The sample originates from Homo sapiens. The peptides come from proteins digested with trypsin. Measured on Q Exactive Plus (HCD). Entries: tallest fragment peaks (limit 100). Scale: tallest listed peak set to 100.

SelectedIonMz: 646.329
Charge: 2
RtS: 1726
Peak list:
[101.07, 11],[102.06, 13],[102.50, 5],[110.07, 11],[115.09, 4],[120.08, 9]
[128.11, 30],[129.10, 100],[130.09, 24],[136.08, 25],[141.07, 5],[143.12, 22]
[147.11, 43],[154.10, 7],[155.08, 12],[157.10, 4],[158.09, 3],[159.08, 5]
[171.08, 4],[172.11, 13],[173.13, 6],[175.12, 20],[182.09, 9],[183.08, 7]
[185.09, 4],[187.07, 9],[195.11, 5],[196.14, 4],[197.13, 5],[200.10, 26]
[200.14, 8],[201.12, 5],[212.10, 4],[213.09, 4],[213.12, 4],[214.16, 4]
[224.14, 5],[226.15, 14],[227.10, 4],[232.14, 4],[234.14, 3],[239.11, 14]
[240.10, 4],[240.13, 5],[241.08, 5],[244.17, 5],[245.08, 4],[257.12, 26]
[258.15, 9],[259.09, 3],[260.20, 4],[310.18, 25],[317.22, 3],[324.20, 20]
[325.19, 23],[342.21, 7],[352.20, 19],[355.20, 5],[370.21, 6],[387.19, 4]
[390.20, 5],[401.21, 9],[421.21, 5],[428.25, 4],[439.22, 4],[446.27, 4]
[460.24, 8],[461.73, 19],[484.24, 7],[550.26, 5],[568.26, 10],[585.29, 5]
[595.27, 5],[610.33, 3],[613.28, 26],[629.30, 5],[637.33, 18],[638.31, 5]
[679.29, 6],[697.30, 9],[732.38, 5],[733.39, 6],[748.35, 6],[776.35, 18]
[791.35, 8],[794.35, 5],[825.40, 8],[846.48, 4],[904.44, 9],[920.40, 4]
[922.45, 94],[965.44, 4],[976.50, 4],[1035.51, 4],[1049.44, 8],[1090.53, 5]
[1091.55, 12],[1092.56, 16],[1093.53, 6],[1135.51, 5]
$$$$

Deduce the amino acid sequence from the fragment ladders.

Precursor m/z 646.329, charge 2+, neutral mass 1290.643 Da.

From a start of water plus a proton (19.018), the y ions read from the C-terminal end:
y1 147.11: +128.09 = K
y2 310.18: +163.07 = Y
y3 439.22: +129.04 = E
y4 568.26: +129.04 = E
y5 697.30: +129.04 = E
y6 825.40: +128.10 = K
y7 922.45: +97.05 = P
y9 1092.56: +170.11 = a gap (could be A + V, or G + L/I, in either order)
Remainder from the last y ion to MH+: 199.09 = a gap (could be A + Q, in either order)

Starting from a proton (1.007), the b series reads from the N-terminus:
b2 200.10: +199.09 = a gap (could be A + Q, in either order)
b3 257.12: +57.02 = G
b4 370.21: +113.09 = L/I

Reading, N- to C-terminus: <gap 199.09>GLPKEEEYK (unresolved stretches are given as masses). L = Leu or Ile.

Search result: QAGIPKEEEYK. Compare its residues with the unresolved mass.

QA accounts for the 199.09 gap (calc. 199.096).
Whole peptide: calculated 1290.646 Da, measured 1290.643.

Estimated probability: 0.99
Fragment ions: 101.07 (a1), 102.06 (Imm-E), 129.10 (y1-H2O), 130.09 (y1-NH3), 136.08 (Imm-Y), 147.11 (y1), 172.11 (a2), 182.09 (b2-H2O), 183.08 (b2-NH3), 200.10 (b2), 226.15 (int(PK)), 239.11 (b3-H2O), 240.10 (b3-NH3), 240.13 (int(KE-H2O)), 241.08 (int(EE-H2O)), 257.12 (b3), 258.15 (int(KE)), 259.09 (int(EE)), 310.18 (y2), 342.21 (a4), 352.20 (b4-H2O), 355.20 (int(PKE)), 370.21 (b4), 387.19 (int(KEE)), 421.21 (y3-H2O), 439.22 (y3), 461.73 (y7++), 484.24 (int(PKEE)), 568.26 (y4), 613.28 (int(PKEEE)), 637.33 (precursor-H2O++), 679.29 (y5-H2O), 697.30 (y5), 776.35 (int(PKEEEY)), 825.40 (y6), 904.44 (y7-H2O), 922.45 (y7), 1092.56 (y9)